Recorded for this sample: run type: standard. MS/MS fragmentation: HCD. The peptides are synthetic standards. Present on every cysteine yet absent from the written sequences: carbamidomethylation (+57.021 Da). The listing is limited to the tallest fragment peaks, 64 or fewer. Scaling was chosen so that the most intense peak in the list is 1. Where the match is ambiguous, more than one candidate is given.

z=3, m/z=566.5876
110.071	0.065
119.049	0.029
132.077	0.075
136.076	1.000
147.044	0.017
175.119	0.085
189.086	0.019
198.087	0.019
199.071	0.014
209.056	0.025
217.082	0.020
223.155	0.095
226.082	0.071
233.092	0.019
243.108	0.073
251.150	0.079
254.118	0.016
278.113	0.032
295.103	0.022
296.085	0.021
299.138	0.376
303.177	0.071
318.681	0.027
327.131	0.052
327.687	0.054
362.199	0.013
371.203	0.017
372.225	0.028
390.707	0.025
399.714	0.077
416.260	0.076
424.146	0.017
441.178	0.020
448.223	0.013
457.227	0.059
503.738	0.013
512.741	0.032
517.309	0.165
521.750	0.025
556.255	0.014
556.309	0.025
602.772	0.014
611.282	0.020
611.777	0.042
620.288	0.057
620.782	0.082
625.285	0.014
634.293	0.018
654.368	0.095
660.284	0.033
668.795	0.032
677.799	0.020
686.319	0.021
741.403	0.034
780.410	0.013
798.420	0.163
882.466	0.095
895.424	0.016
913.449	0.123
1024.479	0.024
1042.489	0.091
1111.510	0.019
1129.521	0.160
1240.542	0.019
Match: YYNQSEDGSHTIQR (99%)
Formula: C71H104N22O27
Calculated monoisotopic mass: 1696.7441 Da
Intensity explained: 80%
Neutral mass: 1696.741 Da
Identified fragments:
* 110.071 = imm. H
* 136.076 = imm. Y
* 175.119 = y1
* 189.086 = int SE-CO
* 199.071 = int SE-H2O
* 217.082 = int SE
* 243.108 = int NQ
* 278.113 = int YN
* 299.138 = a2
* 303.177 = y2
* 318.681 = y5-H2O++
* 327.131 = b2
* 327.687 = y5++
* 362.199 = y6-H2O++
* 371.203 = y6++
* 390.707 = y7-H2O++
* 399.714 = y7++
* 416.260 = y3
* 424.146 = b3-NH3
* 441.178 = b3
* 448.223 = y8-H2O++
* 457.227 = y8++
* 512.741 = y9-H2O++
* 517.309 = y4
* 521.750 = y9++
* 556.255 = y10-H2O++
* 620.288 = y11-H2O++
* 620.782 = y11-NH3++
* 654.368 = y5
* 677.799 = y12-NH3++
* 686.319 = y12++
* 741.403 = y6
* 780.410 = y7-H2O
* 798.420 = y7
* 913.449 = y8
* 1024.479 = y9-H2O
* 1042.489 = y9
* 1111.510 = y10-H2O
* 1129.521 = y10
* 1240.542 = y11-NH3